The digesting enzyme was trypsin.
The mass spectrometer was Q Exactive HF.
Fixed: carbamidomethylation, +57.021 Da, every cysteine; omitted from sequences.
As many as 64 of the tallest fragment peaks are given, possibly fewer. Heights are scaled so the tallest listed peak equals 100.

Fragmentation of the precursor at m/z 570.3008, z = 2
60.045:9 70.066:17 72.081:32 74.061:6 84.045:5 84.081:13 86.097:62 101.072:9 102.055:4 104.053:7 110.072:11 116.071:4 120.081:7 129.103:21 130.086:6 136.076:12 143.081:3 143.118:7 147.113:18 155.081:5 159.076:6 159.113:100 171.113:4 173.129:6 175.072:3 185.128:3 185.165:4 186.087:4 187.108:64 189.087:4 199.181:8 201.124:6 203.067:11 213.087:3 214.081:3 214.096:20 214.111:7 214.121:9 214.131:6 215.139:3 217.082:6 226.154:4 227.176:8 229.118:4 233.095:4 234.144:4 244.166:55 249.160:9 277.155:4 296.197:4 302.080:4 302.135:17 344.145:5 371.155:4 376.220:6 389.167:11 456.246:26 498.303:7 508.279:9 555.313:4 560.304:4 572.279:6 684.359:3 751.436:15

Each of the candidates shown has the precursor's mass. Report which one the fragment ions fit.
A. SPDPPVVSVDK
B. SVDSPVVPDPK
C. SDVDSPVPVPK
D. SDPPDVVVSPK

B

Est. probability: 99%
Explained peaks:
- a1, 60.045
- imm. P, 70.066
- imm. V, 72.081
- imm. K-17, 84.081
- y1-18, 129.103
- y1-17, 130.086
- y1, 147.113
- a2, 159.113
- int DS-28, 175.072
- b2, 187.108
- int DS, 203.067
- int PD, 213.087
- y2-18, 226.154
- y2, 244.166
- int PVV, 296.197
- b3, 302.135
- b4-18, 371.155
- y7^2+, 376.220
- b4, 389.167
- y4, 456.246
- int PVVPD, 508.279
- y5, 555.313
- b7, 684.359
- y7, 751.436